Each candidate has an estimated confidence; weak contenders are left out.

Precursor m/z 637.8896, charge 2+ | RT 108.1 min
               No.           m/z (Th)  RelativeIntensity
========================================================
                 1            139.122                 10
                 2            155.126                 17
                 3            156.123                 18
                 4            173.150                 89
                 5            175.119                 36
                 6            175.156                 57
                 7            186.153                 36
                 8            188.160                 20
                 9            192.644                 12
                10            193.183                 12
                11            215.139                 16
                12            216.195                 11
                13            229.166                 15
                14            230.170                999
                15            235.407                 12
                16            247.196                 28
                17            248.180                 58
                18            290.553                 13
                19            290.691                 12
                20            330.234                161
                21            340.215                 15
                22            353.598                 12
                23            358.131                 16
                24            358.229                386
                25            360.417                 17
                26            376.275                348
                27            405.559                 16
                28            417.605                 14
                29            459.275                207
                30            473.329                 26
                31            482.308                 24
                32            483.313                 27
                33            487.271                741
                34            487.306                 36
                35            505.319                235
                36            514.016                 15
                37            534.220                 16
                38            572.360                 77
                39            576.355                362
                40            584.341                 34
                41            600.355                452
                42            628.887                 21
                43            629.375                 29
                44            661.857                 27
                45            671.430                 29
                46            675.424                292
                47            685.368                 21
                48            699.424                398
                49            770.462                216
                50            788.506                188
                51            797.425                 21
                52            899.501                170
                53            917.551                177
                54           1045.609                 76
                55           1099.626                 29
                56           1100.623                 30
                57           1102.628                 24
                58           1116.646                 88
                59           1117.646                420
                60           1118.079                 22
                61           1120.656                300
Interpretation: [+229.1629]-QEIVAEK[+229.1629], 99%
Modified residues: a TMT 6/10/11-plex tag on the N-terminus and a TMT 6/10/11-plex tag on K7 | Formula: C51[13C]8H101N11[15N]2O17 | Backbone bonds with an ion: 6 of 6 | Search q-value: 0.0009 | Protein's organism: Homo sapiens | Neutral mass: 1273.765 Da
Identified fragments: cleaved tag 230.170, a1 330.234, b1 358.229, y1 376.275, y6(2+) 459.275, b2 487.271, y2-H2O 487.306, y2 505.319, a3 572.360, y3 576.355, b3 600.355, prec-H2O(2+) 628.887, prec-NH3(2+) 629.375, a4 671.430, y4 675.424, b4 699.424, b5 770.462, y5 788.506, b6 899.501, y6 917.551

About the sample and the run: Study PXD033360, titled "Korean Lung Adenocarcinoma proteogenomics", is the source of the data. Source organism: Homo sapiens. Experimental condition: material: lung tissue; clinical group: never-smoker lung adenocarcinoma without EGFR or ALK alteration; extract: tryptic peptides, high-pH reversed-phase fraction, global proteome; fraction: 7. Peptides were generated by digestion with trypsin. Acquisition details: instrument Q Exactive, fragmentation HCD.